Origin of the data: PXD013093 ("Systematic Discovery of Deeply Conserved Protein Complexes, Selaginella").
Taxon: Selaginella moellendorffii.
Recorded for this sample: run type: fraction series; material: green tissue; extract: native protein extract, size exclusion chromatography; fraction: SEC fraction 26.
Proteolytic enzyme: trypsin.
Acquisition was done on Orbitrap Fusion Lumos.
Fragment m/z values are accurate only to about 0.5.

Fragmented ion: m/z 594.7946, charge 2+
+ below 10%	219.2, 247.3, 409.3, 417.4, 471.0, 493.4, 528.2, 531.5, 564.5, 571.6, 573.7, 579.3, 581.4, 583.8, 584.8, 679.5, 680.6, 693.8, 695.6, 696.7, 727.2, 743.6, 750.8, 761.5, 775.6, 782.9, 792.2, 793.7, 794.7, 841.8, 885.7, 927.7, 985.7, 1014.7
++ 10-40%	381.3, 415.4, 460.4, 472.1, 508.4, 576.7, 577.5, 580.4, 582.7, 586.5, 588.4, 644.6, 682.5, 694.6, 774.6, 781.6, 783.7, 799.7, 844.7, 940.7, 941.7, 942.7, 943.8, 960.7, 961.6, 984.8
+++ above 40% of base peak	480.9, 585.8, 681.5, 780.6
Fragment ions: 460.4 = y4 | 588.4 = y5 +Q | 774.6 = y6 +W | 960.7 = y7 +W | 480.9 = y7^2 | 415.4 = b3 +DIW | 844.7 = b6 +WQD | 1014.7 = b8 +AV | 585.8 = precursor-H2O^2 | 775.6 = y6 13C | 961.6 = y7 13C
Top hit: DIWWQDAVR
Match confidence: high, 99%
PTMs: none; Molecular formula: C55H77N15O15; Calculated monoisotopic mass: 1187.5724 Da; Mass error: +1.9 ppm; Share of listed intensity explained: 30%; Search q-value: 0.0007; Observed mass: 1187.575 Da